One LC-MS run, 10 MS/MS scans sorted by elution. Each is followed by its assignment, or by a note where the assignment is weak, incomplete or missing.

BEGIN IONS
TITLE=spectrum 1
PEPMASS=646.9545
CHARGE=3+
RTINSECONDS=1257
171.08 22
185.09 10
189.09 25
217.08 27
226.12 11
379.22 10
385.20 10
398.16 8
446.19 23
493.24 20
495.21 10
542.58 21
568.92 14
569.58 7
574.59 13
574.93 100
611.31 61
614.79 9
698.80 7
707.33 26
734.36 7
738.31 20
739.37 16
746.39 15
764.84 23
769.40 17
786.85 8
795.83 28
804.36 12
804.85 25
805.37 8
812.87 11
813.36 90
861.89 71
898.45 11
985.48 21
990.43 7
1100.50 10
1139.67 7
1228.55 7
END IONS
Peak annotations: 769.40 y5, 385.20 y5^2, 898.45 y6 +E, 985.48 y7 +S, 493.24 y7^2, 1100.50 y8 +D, 1228.55 y9 +Q, 614.79 y9^2, 707.33 y11^2 +GQ, 764.84 y12^2 +D, 813.36 y13^2 +P, 542.58 y13^3, 861.89 y14^2 +P, 574.93 y14^3, 217.08 b2 +TD, 698.80 y11-NH3^2, 804.36 y13-H2O^2, 804.85 y13-NH3^2, 189.09 a2, 398.16 int(PDGQ)
Interpretation: TDPPDGQQDSEC[+125.0477]NR[+6.0201]NK[+4.0251], highly likely

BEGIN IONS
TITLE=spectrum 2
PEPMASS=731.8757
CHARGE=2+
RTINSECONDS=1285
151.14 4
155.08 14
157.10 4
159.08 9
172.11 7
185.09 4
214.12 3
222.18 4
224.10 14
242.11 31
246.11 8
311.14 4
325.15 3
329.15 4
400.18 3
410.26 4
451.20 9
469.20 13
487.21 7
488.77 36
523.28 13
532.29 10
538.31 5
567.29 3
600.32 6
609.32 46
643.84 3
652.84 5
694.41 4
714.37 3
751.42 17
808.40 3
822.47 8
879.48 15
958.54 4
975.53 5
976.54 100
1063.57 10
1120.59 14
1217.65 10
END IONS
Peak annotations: 151.14 y1 +K[Label:2H(4)], 222.18 y2 +A, 410.26 y4 +ST, 538.31 y5 +Q, 694.41 y7 +GV, 751.42 y8 +G, 822.47 y9 +A, 879.48 y10 +G, 976.54 y11 +P, 488.77 y11^2, 1063.57 y12 +S, 532.29 y12^2, 1120.59 y13 +G, 1217.65 y14 +P, 609.32 y14^2, 652.84 y15^2 +S, 159.08 b2 +TG, 246.11 b3 +S, 400.18 b5 +PG, 487.21 b6 +S, 958.54 y11-H2O, 523.28 y12-H2O^2, 600.32 y14-H2O^2, 643.84 y15-H2O^2, 325.15 b4-H2O, 469.20 b6-H2O, 155.08 int(PG), 157.10 int(GV), 185.09 int(SP), 214.12 int(GGV), 224.10 int(GSP-H2O), 242.11 int(GSP), 329.15 int(SPGS)
Interpretation: TGSPGSPGAGGVQSTAK[Label:2H(4)], almost certain
Calculated mass: 1461.7361 Da
Precursor error: +0.5 ppm
Bonds covered: 13 of 16
Residues whose order the peaks leave open: T1-G2, G11-V12, S14-T15

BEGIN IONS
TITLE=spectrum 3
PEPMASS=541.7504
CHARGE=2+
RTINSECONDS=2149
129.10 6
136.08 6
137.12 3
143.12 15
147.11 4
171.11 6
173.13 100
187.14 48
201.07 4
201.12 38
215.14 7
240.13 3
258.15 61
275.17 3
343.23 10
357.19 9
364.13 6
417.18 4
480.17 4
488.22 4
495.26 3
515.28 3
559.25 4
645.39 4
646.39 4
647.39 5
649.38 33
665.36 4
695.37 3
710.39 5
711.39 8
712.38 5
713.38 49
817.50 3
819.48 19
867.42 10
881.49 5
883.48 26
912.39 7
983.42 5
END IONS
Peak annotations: nothing assigned
Interpretation: unassigned

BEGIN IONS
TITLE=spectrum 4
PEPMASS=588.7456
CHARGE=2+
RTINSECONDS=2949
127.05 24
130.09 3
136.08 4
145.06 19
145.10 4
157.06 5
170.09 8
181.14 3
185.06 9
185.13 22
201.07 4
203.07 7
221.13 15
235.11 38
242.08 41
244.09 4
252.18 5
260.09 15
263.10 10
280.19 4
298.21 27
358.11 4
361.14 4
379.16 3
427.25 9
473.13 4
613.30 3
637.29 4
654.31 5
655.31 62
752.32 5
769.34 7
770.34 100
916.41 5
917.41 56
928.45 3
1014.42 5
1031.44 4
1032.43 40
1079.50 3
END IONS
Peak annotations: 185.13 y1 +R[+10.0083], 298.21 y2 +L, 427.25 y3 +E, 655.31 y4 +C[+125.0477], 770.34 y5 +D, 917.41 y6 +F, 1032.43 y7 +D, 145.06 b2 +GS, 260.09 b3 +D, 752.32 y5-H2O, 1014.42 y7-H2O, 127.05 b2-H2O, 242.08 b3-H2O, 185.06 int(SD-H2O), 203.07 int(SD), 235.11 int(DF-CO), 263.10 int(DF), 358.11 int(C[+125.0477]E), 473.13 int(DC[+125.0477]E)
Interpretation: GSDFDC[+125.0477]ELR[+10.0083], highly likely

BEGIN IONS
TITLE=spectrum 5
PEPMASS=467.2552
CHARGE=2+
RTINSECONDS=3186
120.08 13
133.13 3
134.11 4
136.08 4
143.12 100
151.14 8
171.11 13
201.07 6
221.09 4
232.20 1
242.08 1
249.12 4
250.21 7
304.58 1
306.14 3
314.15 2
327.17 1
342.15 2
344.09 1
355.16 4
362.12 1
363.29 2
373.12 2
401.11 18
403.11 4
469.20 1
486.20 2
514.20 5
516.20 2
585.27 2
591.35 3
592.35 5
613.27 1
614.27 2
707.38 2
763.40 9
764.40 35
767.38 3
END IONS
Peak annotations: 151.14 y1 +K[+4.0251], 250.21 y2 +V, 363.29 y3 +L, 591.35 y4 +C[+125.0477], 763.40 y6 +GD, 171.11 b2 +GL, 133.13 y1-H2O, 134.11 y1-NH3, 232.20 y2-H2O, 143.12 a2, 314.15 int(C[+125.0477]L-CO), 342.15 int(C[+125.0477]L), 344.09 int(DC[+125.0477]), 401.11 int(GDC[+125.0477]), 514.20 int(LGDC[+125.0477])
Interpretation: GLGDC[+125.0477]LVK[+4.0251], highly likely

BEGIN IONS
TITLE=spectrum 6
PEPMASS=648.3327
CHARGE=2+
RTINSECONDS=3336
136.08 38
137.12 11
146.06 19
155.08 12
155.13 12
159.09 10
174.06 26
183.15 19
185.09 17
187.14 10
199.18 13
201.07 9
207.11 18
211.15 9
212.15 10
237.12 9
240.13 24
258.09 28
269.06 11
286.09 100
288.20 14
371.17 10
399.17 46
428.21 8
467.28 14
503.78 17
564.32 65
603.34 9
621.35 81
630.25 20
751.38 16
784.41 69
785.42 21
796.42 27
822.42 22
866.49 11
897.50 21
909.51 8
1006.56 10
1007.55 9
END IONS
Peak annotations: 155.13 y1 +K[+8.0142], 212.15 y2 +G, 467.28 y5 +PGT, 564.32 y6 +P, 621.35 y7 +G, 784.41 y8 +Y, 897.50 y9 +L, 286.09 b2 +GC[+125.0477], 399.17 b3 +L, 137.12 y1-H2O, 603.34 y7-H2O, 258.09 a2, 371.17 a3, 155.08 int(GP), 136.08 immonium Y
Interpretation: GC[+125.0477]LLYGPPGTGK[+8.0142], highly likely

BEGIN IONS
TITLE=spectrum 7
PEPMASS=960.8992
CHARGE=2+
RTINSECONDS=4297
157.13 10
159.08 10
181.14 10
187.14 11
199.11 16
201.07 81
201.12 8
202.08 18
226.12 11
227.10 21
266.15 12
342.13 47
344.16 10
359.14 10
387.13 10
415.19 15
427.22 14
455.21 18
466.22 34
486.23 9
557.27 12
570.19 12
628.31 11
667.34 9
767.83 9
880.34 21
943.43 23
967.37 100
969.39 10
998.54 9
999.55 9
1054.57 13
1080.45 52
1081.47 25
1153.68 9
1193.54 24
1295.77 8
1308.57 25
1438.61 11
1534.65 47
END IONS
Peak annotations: 181.14 y1 +R[+6.0201], 466.22 y3 +C[+125.0477]G, 880.34 y6 +C[+125.0477]AD, 967.37 y7 +S, 1080.45 y8 +I, 1193.54 y9 +L, 1308.57 y10 +D, 1534.65 y12 +PE, 767.83 y12^2, 159.08 b2 +TG, 387.13 b3 +C[+125.0477], 359.14 a3, 199.11 int(PE-CO), 201.12 int(IS), 227.10 int(PE), 342.13 int(PED), 455.21 int(PEDL), 570.19 int(C[+125.0477]PED)
Interpretation: TGC[+125.0477]PEDLISC[+125.0477]ADC[+125.0477]GR[+6.0201], highly likely

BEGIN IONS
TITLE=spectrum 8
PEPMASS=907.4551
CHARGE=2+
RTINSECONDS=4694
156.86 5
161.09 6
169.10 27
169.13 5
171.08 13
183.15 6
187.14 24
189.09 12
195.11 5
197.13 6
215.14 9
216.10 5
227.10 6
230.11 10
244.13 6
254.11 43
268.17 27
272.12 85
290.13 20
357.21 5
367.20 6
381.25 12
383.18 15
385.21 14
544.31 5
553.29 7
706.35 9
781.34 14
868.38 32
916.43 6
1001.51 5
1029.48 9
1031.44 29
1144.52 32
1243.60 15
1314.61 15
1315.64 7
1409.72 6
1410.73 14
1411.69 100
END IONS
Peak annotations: 383.18 y2 +C[+125.0477]K[+8.0142], 553.29 y4 +GI, 781.34 y5 +C[+125.0477], 868.38 y6 +S, 1031.44 y7 +Y, 1144.52 y8 +L, 1243.60 y9 +V, 1314.61 y10 +A, 1411.69 y11 +P, 706.35 y11^2, 189.09 b2 +TS, 290.13 b3 +T, 171.08 b2-H2O, 272.12 b3-H2O, 385.21 b4-H2O, 161.09 a2, 169.10 int(PA), 187.14 int(TL-CO), 197.13 int(TL-H2O), 215.14 int(TL), 268.17 int(PAV), 381.25 int(LPAV), 544.31 int(PAVLY)
Interpretation: TSTLPAVLYSC[+125.0477]GIC[+125.0477]K[+8.0142], highly likely

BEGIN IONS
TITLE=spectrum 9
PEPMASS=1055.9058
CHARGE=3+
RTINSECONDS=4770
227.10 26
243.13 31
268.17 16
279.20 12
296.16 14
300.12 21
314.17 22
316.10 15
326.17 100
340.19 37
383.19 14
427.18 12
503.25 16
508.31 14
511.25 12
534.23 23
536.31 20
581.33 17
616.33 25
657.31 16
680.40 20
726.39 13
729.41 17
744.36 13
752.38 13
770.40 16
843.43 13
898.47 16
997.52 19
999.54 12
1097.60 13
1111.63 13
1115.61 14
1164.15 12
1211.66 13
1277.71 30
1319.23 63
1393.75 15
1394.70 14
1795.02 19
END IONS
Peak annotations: 279.20 y2 +K[Label:2H(4)]Q, 1277.71 y11, 1795.02 y17, 1319.23 y25^2, 243.13 b2 +EL, 314.17 b3 +A, 296.16 b3-H2O, 383.19 b4-H2O, 511.25 b5-H2O, 427.18 int(PDVD)
Interpretation: ELASQPDVDGFLVGGASLK[Label:2H(4)]PEFVDIINAK[Label:2H(4)]Q, about even

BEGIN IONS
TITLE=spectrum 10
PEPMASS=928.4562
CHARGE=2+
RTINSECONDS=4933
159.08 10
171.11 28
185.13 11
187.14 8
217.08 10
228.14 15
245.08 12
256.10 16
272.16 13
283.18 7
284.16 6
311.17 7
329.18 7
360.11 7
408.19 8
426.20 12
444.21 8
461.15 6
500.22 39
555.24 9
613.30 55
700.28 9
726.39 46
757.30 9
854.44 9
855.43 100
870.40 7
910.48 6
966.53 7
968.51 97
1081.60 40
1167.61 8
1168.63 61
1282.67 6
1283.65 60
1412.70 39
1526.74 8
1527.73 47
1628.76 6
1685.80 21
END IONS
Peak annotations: 185.13 y1 +R[+10.0083], 272.16 y2 +S, 500.22 y3 +C[+125.0477], 613.30 y4 +I, 726.39 y5 +I, 855.43 y6 +E, 968.51 y7 +I, 1081.60 y8 +L, 1168.63 y9 +S, 1283.65 y10 +D, 1412.70 y11 +E, 1527.73 y12 +D, 1628.76 y13 +T, 1685.80 y14 +G, 171.11 b2 +GL, 228.14 b3 +G, 329.18 b4 +T, 444.21 b5 +D, 311.17 b4-H2O, 426.20 b5-H2O, 555.24 b6-H2O, 757.30 b8-H2O, 159.08 int(GT), 217.08 int(TD), 245.08 int(DE), 360.11 int(DED), 461.15 int(TDED)
Interpretation: GLGTDEDSLIEIIC[+125.0477]SR[+10.0083], highly likely

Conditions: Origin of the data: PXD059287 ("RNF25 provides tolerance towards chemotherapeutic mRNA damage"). The sample material stems from Homo sapiens. The study asks how cells tolerate RNA damage caused by the chemotherapeutic nucleoside analogue azacytidine, and identifies RNF25 as a resistance factor and GCN1/GCN2 as mediators of the integrated stress response. Triple-SILAC-labelled HAP1 cells of different genotypes (control AAVS, RNF25, GCN1 or GCN2 knockout) were treated with cytidine or azacytidine for 4 hours. Labels were pooled, and ubiquitylome (diGly) and phosphoproteome enrichments were analysed. Recorded for this sample: strain: HAP1; material: cells; dose: 5 µM; time: 4 hours; extract: diGly (ubiquitin remnant) peptide enrichment. The protein sample was treated with trypsin for digestion. Mass spectrometer Q Exactive Plus, fragmentation HCD.